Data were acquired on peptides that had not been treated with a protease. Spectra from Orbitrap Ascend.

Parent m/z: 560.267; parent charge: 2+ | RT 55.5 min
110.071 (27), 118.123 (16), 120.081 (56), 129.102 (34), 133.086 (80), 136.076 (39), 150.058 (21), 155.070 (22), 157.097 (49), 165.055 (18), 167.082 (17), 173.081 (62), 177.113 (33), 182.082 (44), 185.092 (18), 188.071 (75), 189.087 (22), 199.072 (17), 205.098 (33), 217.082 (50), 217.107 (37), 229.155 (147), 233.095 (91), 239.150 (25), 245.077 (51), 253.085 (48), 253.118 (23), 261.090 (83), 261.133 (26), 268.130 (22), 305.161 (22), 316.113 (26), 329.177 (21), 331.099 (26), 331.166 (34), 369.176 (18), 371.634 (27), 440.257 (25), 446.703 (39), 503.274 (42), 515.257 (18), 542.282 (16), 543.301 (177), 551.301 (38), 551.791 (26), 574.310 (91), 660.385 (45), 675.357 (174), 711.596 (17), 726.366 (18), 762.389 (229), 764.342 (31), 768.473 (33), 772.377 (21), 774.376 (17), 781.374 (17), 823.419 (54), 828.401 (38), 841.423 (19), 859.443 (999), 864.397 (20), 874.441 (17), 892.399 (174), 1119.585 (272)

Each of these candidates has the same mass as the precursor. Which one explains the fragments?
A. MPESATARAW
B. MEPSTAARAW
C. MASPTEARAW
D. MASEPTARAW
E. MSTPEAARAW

It is B, MEPSTAARAW. In terms of matched b and y ions, the counts are 4 for A, 7 for B, 2 for C, 2 for D and 3 for E.

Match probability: 0.99
Annotation:
157.097	int PS-CO
167.082	int PS-H2O
185.092	int PS
189.087	int ST
205.098	y1+
233.095	a2+
261.090	b2+
329.177	y6-H2O++
503.274	y4+
574.310	y5+
675.357	y6+
762.389	y7+
859.443	y8+